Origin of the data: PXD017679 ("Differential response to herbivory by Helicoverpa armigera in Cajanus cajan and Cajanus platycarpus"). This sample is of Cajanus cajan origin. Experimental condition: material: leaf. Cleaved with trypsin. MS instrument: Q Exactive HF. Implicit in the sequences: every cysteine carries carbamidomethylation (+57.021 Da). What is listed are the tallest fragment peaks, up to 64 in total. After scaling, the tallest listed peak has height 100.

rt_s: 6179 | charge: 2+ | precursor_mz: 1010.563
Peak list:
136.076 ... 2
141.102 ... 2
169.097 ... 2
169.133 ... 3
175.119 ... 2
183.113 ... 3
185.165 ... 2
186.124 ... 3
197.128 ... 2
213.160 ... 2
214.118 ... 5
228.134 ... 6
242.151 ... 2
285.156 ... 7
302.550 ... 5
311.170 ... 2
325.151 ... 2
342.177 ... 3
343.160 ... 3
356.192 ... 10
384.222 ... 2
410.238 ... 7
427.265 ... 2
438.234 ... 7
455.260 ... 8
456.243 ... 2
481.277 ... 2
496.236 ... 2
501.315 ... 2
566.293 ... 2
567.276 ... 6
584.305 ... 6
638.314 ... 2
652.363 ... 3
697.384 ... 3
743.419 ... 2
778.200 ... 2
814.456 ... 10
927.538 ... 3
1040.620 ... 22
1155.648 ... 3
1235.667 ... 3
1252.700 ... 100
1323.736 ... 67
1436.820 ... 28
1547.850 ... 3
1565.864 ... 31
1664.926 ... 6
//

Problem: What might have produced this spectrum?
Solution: AGLNVEIAPDLIANQLNVR
Certainty: 0.99

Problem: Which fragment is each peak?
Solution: {"int AP-CO": 141.102, "int AP": 169.097, "y_1": 175.119, "int NV-CO": 186.124, "int NV": 214.118, "int LN": 228.134, "b_3": 242.151, "int GLN": 285.156, "int NVE-H2O": 325.151, "int NVE": 343.160, "b_4": 356.192, "int GLNV": 384.222, "a_5": 427.265, "b_5-NH3": 438.234, "b_5": 455.260, "int LNVE": 456.243, "y_4": 501.315, "b_6-H2O": 566.293, "b_6-NH3": 567.276, "b_6": 584.305, "b_7": 697.384, "y_6": 743.419, "y_7": 814.456, "y_8": 927.538, "y_9": 1040.620, "y_10": 1155.648, "y_11-NH3": 1235.667, "y_11": 1252.700, "y_12": 1323.736, "y_13": 1436.820, "y_14-H2O": 1547.850, "y_14": 1565.864, "y_15": 1664.926}

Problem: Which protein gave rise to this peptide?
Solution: PDZ domain-containing protein (KK1_037839, A0A151REG7), residues 242 to 260.

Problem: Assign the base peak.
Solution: m/z 1252.700 is labelled y_11, which refers to the last 11 residues (PDLIANQLNVR), charge 1+.

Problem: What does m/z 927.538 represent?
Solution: m/z: 927.538 | Ion: y_8 | Description: the last 8 residues (IANQLNVR), charge 1+